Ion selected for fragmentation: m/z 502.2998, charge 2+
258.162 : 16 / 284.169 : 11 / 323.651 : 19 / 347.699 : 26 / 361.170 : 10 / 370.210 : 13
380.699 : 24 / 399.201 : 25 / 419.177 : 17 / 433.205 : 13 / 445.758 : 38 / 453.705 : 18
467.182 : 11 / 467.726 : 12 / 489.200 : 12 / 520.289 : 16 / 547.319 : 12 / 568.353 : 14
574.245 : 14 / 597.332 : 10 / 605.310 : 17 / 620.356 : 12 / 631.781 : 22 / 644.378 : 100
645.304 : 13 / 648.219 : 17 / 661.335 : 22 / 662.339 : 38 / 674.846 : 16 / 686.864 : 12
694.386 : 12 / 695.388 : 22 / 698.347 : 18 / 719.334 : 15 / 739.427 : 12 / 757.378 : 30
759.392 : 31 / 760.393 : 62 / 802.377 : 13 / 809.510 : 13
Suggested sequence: LPVPVVDHK (0.90)
Elemental formula: C47H78N12O12; Cleavages seen: 5 of 8; Protein match: Tripartite motif-containing protein 3 (TRIM3, O75382); Location: 374-382; Organism: Homo sapiens; Order taken from the database: P2-V3, H8-K9
Peak labels: 445.758: y8^2; 347.699: y6^2; 399.201: y3; 694.386: y6; 284.169: y2; 597.332: y5

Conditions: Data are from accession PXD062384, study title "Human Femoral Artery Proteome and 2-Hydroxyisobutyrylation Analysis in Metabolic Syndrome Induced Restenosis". Biological source: Homo sapiens. The protein sample was treated with trypsin for digestion. Instrument | timsTOF Pro. Fragment peaks have been charge-reduced to 1+ wherever their charge could be determined.